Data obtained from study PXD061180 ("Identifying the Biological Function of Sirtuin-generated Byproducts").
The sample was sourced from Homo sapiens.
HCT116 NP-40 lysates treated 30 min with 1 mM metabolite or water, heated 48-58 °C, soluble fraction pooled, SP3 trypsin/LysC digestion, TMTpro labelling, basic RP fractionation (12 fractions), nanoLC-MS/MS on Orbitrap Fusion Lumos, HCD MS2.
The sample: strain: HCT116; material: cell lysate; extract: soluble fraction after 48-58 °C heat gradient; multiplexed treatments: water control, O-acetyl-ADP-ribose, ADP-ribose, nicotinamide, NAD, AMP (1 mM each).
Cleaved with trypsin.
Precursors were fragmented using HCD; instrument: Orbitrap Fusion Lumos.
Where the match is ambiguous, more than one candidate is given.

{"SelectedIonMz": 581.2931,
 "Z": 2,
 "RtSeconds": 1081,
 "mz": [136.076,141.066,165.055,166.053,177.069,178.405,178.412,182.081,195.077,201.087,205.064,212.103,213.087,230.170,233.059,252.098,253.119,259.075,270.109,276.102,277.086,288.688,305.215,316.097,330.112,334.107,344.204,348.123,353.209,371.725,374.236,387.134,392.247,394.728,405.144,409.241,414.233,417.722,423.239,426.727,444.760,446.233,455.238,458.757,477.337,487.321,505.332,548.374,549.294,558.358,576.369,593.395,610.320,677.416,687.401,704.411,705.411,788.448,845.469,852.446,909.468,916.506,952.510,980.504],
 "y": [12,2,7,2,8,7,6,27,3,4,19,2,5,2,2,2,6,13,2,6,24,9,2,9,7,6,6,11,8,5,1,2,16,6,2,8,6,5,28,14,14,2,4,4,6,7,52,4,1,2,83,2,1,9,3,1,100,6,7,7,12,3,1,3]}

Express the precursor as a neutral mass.
1160.572 Da = 2 × (m/z − 1.00728).

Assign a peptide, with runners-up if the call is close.
[+304.2071]-SIAEM[+15.9949]GAY - 0.99

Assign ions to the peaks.
y1 182.081
y2 253.119
b1 392.247
b2 505.332
b3 576.369
b4 705.411
b5 852.446
b6 909.468
b7 980.504
b2-H2O 487.321
b3-H2O 558.358
b4-H2O 687.401
b5-CH4SO 788.448
b6-CH4SO 845.469
b7-CH4SO 916.506
a2 477.337
a3 548.374
a4 677.416
a7 952.510
precursor-CH4SO++ 549.294
internal-M[+15.9949]G-CO 177.069
internal-AE 201.087
internal-M[+15.9949]G 205.064
internal-EM[+15.9949]-H2O 259.075
internal-M[+15.9949]GA 276.102
internal-EM[+15.9949] 277.086
internal-EM[+15.9949]G-H2O 316.097
internal-AEM[+15.9949]-H2O 330.112
internal-EM[+15.9949]G 334.107
internal-AEM[+15.9949] 348.123
internal-AEM[+15.9949]G 405.144
Imm-Y 136.076
tag ion 305.215

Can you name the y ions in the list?
y1 and y2.

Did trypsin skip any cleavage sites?
No missed sites.

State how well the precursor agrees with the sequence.
That is an error of +0.7 ppm, since the calculated m/z is 581.2927.